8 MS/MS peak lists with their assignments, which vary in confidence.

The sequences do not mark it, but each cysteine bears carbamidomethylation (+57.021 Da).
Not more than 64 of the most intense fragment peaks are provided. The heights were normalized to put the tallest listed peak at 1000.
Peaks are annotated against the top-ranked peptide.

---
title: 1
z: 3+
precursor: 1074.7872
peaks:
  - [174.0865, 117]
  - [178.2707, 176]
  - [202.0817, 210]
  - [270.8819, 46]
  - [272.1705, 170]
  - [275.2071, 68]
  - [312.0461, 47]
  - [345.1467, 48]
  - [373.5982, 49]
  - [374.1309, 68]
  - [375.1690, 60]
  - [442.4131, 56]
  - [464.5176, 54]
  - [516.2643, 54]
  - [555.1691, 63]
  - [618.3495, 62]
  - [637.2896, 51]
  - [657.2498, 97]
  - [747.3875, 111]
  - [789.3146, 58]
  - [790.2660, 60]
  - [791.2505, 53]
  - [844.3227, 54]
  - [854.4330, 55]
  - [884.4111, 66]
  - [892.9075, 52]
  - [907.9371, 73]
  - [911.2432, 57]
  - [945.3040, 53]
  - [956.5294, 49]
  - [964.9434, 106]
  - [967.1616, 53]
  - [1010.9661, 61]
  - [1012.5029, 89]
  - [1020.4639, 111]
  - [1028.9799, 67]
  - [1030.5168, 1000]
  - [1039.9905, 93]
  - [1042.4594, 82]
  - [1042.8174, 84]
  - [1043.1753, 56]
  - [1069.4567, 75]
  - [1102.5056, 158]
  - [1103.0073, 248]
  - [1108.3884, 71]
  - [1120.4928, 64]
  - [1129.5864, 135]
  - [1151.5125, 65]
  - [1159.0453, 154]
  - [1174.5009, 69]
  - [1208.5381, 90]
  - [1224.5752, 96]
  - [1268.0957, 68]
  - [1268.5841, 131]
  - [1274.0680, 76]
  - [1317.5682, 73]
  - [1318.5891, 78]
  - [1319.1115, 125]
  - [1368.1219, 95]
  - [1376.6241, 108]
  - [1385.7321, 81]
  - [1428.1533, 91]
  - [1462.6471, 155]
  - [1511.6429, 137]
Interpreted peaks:
mz,ion
174.0865,a2
202.0817,b2
275.2071,y2
374.1309,b4
618.3495,y5
657.2498,int(PWEED)
747.3875,y6
790.2660,b8-H2O
791.2505,b8-NH3
964.9434,y16-H3PO4++
1012.5029,y8-H2O
1028.9799,y17-H3PO4++
1030.5168,y8
1069.4567,y17-NH3++
1102.5056,y18-H3PO4++
1103.0073,y18-H3PO4++ iso1
1129.5864,y9
1159.0453,y19-H3PO4++
1224.5752,y20-H3PO4++
1268.0957,y21-H3PO4++
1268.5841,y21-H3PO4++ iso1
1385.7321,y11
Proposed sequence: NSGDDTSMLFQDDES[Phospho]DQKVPWEEDVKK (confident)
Chemical formula: C132H201N34O56PS
Observed mass: 3221.340 Da

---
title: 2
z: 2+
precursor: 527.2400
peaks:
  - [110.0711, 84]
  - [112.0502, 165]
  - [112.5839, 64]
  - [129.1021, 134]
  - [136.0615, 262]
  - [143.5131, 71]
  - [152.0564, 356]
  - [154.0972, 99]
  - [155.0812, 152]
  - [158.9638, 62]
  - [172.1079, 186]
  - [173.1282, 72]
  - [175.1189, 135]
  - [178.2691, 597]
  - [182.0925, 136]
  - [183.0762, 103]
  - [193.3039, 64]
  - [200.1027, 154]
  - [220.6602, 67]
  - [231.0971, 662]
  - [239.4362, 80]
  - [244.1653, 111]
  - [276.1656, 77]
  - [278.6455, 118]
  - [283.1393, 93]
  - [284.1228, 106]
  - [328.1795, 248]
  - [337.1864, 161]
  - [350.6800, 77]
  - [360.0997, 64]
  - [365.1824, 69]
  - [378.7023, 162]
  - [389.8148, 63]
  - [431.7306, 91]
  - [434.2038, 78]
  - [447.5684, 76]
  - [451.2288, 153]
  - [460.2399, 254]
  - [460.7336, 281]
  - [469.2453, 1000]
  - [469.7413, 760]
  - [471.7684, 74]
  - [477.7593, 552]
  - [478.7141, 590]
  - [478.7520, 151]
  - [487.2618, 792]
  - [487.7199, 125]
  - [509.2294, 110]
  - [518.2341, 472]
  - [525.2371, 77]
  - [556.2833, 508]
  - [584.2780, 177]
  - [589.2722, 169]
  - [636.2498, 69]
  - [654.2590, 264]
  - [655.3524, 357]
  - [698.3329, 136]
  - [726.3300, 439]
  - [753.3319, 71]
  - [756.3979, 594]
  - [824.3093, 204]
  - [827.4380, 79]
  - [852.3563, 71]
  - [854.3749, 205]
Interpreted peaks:
mz,ion
172.1079,a2
175.1189,y1
182.0925,b2-H2O
183.0762,b2-NH3
200.1027,b2
276.1656,y2
278.6455,y5-H3PO4++
283.1393,b3-H2O
284.1228,b3-NH3
328.1795,y6-H3PO4++
378.7023,y7-H3PO4++
469.2453,y4-H2O
487.2618,y4
518.2341,precursor-H2O++
556.2833,y5-H3PO4
636.2498,y5-H2O
654.2590,y5
655.3524,y6-H3PO4
753.3319,y6
756.3979,y7-H3PO4
827.4380,y8-H3PO4
854.3749,y7
Proposed sequence: QATVS[Phospho]PNTR (confident)
Chemical formula: C39H69N14O18P
Observed mass: 1052.465 Da

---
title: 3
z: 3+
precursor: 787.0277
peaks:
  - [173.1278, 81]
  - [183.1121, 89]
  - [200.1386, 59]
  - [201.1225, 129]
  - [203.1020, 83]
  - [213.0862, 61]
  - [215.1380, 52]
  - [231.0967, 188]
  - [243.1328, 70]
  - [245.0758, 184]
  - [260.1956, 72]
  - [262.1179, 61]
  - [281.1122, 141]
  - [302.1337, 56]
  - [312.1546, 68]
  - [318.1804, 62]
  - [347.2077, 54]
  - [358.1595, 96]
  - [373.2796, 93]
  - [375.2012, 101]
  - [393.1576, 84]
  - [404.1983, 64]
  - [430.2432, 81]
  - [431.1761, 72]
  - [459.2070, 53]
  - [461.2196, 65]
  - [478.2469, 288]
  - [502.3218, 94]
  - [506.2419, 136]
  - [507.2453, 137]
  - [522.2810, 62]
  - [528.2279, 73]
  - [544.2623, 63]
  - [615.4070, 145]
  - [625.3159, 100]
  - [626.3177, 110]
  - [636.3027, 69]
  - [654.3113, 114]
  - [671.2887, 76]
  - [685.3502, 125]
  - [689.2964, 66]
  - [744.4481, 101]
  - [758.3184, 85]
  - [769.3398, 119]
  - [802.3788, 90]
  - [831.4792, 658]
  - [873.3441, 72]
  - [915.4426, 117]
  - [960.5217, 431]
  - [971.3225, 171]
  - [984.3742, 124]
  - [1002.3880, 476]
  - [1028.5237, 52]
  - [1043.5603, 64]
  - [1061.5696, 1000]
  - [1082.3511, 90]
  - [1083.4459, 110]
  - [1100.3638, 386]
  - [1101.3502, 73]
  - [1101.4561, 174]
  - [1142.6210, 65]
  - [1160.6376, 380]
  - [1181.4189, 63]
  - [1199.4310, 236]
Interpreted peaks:
mz,ion
173.1278,a2
183.1121,b2-H2O
201.1225,b2
203.1020,int(TE-CO)
213.0862,int(TE-H2O)
215.1380,int(EL-CO)
231.0967,int(TE)
243.1328,int(EL)
245.0758,int(ED)
260.1956,y2
312.1546,b3-H2O
373.2796,y3
459.2070,int(ESEL)
502.3218,y4
522.2810,y9-H2O++
528.2279,b5-H3PO4
615.4070,y5
744.4481,y6
758.3184,b7-H3PO4
831.4792,y7
873.3441,b8-H3PO4
960.5217,y8
971.3225,b8
1002.3880,b9-H3PO4
1043.5603,y9-H2O
1061.5696,y9
1082.3511,b9-H2O
1100.3638,b9
1101.3502,b9 iso1
1101.4561,b10-H3PO4
1142.6210,y10-H2O
1160.6376,y10
1181.4189,b10-H2O
1199.4310,b10
Proposed sequence: VTES[Phospho]ETEDEVVTESELELIK (likely); else VTESET[Phospho]EDEVVTESELELIK (unlikely)
Too few site-determining ions to place the modification firmly.
Observed mass: 2358.061 Da

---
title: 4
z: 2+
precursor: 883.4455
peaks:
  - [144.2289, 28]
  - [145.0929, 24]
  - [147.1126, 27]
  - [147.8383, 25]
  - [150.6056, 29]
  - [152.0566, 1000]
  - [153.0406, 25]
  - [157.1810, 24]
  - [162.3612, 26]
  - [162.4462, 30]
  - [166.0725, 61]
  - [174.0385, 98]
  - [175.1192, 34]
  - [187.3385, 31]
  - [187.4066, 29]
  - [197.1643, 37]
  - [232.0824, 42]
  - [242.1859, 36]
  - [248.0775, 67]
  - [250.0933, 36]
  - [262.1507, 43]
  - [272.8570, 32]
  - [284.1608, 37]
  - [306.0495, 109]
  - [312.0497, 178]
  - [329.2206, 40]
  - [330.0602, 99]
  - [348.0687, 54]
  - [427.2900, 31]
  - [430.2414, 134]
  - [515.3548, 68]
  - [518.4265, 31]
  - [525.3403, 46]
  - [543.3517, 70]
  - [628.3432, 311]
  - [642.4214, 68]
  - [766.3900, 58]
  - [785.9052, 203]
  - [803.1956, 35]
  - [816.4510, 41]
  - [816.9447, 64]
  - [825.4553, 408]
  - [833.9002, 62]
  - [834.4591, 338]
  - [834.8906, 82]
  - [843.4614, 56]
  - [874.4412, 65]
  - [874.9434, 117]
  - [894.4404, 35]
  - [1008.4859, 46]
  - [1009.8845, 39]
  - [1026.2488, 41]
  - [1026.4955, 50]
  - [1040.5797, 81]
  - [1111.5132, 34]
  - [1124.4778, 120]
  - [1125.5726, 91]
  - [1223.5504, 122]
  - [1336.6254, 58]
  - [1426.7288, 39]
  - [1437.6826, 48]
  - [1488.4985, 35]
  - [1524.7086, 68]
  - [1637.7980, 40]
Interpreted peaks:
mz,ion
175.1192,y1
242.1859,b2
262.1507,y2
329.2206,b3
430.2414,y4
515.3548,a5
525.3403,b5-H2O
543.3517,b5
628.3432,y6
642.4214,b6
834.4591,precursor-H3PO4++
874.4412,precursor-H2O++
874.9434,precursor-NH3++
1026.4955,y10-H3PO4
1040.5797,b10-H3PO4
1124.4778,y10
1125.5726,y11-H3PO4
1223.5504,y11
1426.7288,y14-H3PO4
1437.6826,y13
1524.7086,y14
1637.7980,y15
Proposed sequence: KLSTIVNQSS[Phospho]PTPASR (likely); else KLSTIVNQS[Phospho]SPTPASR (unlikely)
Too few site-determining ions to place the modification firmly.
Observed mass: 1764.876 Da

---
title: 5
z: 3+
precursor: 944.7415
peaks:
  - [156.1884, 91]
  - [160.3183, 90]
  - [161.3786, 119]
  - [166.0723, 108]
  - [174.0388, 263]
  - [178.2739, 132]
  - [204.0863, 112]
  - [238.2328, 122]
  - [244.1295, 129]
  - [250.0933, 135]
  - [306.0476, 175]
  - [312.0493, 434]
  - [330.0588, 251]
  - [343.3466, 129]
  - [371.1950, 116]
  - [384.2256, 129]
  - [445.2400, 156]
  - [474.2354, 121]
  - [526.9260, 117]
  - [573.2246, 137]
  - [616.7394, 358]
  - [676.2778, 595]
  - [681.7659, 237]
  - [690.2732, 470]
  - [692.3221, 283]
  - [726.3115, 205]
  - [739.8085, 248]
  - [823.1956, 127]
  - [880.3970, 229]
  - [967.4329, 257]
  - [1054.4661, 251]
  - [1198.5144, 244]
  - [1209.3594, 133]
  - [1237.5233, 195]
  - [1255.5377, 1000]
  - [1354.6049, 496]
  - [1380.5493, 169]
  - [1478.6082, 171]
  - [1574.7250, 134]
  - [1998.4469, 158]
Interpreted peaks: -
Proposed sequence: no reliable match
Observed mass: 2831.203 Da

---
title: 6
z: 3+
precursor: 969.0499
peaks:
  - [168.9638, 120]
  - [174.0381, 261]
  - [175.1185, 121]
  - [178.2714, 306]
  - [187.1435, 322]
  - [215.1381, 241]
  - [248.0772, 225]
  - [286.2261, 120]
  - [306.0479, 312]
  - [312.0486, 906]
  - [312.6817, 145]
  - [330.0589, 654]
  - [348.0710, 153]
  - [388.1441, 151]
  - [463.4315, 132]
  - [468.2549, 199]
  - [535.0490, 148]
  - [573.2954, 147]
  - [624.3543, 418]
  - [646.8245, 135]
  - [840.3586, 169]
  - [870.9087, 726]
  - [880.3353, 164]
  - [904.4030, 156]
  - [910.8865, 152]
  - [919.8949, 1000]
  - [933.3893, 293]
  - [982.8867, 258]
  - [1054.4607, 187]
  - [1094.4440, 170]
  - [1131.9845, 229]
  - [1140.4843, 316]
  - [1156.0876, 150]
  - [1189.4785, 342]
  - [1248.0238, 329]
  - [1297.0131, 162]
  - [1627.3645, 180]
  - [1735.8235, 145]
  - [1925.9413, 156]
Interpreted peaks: -
Proposed sequence: no confident match
Observed mass: 2904.128 Da

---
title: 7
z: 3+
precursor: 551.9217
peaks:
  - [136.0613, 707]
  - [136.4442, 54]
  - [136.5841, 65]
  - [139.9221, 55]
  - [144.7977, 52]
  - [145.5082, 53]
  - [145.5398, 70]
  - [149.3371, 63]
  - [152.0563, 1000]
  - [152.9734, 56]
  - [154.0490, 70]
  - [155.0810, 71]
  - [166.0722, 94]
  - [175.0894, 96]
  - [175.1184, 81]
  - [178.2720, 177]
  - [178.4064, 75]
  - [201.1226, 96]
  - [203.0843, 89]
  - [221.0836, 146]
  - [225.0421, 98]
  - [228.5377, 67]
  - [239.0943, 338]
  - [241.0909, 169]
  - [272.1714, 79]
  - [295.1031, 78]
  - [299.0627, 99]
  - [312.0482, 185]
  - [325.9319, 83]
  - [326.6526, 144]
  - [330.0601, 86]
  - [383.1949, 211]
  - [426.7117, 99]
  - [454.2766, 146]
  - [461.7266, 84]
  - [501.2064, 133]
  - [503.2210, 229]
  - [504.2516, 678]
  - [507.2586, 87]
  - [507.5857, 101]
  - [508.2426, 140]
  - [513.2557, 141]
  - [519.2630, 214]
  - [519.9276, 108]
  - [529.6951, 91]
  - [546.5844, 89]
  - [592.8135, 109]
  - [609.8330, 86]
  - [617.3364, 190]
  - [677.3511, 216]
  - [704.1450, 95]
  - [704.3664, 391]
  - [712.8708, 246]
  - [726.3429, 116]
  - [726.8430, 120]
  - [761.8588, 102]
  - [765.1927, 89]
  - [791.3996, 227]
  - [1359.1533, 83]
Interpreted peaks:
mz,ion
175.0894,a2
175.1184,y1
203.0843,b2
326.6526,b6-H3PO4++
383.1949,b7-H3PO4++
426.7117,b8-H3PO4++
504.2516,y4
508.2426,y13+++
519.2630,precursor-H3PO4+++
617.3364,y5
677.3511,y12-H3PO4++
704.3664,y6
712.8708,y13-H3PO4++
726.3429,y12++
726.8430,y12++ iso1
761.8588,y13++
791.3996,y7
Proposed sequence: MAHRSS[Phospho]LSSLSNQR (possible); else MAHRS[Phospho]SLSSLSNQR (possible)
Too few site-determining ions to place the modification firmly.
Observed mass: 1652.743 Da

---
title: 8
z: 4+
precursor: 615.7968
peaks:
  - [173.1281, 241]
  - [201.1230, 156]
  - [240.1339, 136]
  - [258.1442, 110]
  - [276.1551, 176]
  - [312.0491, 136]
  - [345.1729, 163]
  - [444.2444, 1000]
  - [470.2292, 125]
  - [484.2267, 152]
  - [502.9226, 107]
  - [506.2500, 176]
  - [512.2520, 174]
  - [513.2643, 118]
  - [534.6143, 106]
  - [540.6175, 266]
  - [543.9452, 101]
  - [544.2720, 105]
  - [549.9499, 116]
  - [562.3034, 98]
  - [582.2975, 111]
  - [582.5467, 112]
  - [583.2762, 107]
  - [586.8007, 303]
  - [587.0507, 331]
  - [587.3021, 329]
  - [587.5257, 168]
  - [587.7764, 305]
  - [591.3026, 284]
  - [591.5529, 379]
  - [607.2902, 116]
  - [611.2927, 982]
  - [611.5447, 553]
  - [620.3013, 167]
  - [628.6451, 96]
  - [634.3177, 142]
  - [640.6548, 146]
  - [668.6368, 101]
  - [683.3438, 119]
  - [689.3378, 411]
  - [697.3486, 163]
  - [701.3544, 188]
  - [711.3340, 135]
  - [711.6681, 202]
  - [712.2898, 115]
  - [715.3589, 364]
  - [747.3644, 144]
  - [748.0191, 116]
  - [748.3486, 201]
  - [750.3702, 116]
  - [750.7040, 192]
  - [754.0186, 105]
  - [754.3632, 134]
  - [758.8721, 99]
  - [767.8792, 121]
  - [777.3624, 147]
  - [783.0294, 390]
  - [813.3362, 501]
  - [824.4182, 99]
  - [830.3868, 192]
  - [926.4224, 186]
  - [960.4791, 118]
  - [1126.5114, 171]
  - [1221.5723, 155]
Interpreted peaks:
mz,ion
173.1281,a2
201.1230,b2
258.1442,y2-H2O
276.1551,y2
444.2444,y4
484.2267,b8++
512.2520,b14+++
513.2643,y5-H3PO4
549.9499,b15+++
562.3034,y11-H3PO4++
587.5257,y21++++
587.7764,y21++++ iso1
591.3026,precursor-H3PO4++++
591.5529,precursor-H3PO4++++ iso1
611.2927,y11++
611.5447,precursor-NH3++++
620.3013,b11++
668.6368,y18+++
697.3486,b6-H2O
711.3340,y19+++
711.6681,y19+++ iso1
712.2898,y6
715.3589,b6
747.3644,y14++
754.0186,y20+++
754.3632,y20+++ iso1
758.8721,b14-H2O++
767.8792,b14++
783.0294,y21+++
813.3362,y7
824.4182,b15++
830.3868,b7
926.4224,y8
1221.5723,y11
Proposed sequence: LSQKEEDHSGKPPTITTS[Phospho]PAEK (probable)
Chemical formula: C101H167N28O41P
Observed mass: 2459.158 Da

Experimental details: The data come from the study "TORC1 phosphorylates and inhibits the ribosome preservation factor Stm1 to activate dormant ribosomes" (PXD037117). The study covers Saccharomyces cerevisiae and Homo sapiens. The mass spectrometer used for acquisition was Orbitrap Fusion Lumos.